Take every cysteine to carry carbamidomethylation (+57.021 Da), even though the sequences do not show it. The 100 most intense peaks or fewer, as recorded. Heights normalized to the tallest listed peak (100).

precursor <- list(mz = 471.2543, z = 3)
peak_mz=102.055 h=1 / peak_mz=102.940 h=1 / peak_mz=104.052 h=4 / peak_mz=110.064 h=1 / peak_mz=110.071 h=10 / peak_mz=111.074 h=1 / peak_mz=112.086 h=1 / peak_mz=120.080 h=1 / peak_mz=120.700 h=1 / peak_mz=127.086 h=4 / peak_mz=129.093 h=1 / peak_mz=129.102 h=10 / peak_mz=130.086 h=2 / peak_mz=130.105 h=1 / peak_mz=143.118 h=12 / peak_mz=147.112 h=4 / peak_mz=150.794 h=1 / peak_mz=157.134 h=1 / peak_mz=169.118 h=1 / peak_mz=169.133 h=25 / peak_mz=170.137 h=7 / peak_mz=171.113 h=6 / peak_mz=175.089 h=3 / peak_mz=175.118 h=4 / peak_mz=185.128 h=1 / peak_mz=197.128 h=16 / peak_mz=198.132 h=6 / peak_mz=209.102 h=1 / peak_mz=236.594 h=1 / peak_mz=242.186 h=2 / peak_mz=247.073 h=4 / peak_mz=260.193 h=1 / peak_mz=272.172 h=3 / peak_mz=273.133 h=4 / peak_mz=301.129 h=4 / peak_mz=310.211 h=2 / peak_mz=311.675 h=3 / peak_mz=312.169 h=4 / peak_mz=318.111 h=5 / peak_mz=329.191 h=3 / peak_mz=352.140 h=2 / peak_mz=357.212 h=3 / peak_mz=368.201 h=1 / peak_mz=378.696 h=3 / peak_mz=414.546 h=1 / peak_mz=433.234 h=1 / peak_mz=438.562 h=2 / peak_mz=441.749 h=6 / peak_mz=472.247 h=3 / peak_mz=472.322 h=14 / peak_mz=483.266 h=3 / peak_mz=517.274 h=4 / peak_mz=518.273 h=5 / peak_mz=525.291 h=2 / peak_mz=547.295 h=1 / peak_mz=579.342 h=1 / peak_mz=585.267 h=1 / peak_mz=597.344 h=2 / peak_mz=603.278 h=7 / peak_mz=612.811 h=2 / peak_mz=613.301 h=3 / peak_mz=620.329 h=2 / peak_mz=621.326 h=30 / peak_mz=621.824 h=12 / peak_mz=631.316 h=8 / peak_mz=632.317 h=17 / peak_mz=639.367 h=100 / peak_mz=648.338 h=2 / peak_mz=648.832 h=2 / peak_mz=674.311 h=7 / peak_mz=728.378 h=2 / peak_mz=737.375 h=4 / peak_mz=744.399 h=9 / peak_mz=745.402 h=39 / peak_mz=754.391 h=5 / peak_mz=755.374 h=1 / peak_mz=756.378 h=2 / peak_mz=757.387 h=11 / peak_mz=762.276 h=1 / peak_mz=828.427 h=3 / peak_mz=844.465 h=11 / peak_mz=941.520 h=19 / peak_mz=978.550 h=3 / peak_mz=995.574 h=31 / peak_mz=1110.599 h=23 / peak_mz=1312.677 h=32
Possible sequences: {"VAMDLKDPNRPR": 0.99}
Modifications: none
Calculated monoisotopic mass: 1410.7402 Da
Precursor error: +0.6 ppm
Matched intensity: 50%
Bonds covered: 9 of 11
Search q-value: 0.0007
Observed mass: 1410.741 Da
Ion assignments: imm. M (104.052), imm. R-NH3 (112.086), a(2) (143.118), b(2) (171.113), y(1) (175.118), int LK (242.186), int MD (247.073), y(2) (272.172), y(5)-NH3++ (311.675), int AMD (318.111), int DLK (357.212), int PNR (368.201), y(7)-NH3++ (433.234), y(7)++ (441.749), y(4)-NH3 (525.291), y(9)-NH3++ (547.295), y(10)-NH3++ (612.811), y(10)++ (621.326), y(10)++ iso1 (621.824), y(5) (639.367), y(6)-NH3 (737.375), y(6) (754.391), b(7)-H2O (755.374), y(8)-NH3 (978.550), y(8) (995.574), y(9) (1110.599), y(11) (1312.677)

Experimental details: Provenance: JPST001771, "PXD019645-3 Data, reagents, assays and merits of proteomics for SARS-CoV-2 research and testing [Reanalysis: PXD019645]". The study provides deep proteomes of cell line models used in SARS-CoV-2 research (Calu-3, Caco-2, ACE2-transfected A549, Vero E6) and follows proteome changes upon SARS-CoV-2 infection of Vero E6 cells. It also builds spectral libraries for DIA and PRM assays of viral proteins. Experimental condition: material: cells. Proteolysis was carried out with trypsin. MS instrument: Orbitrap Fusion Lumos.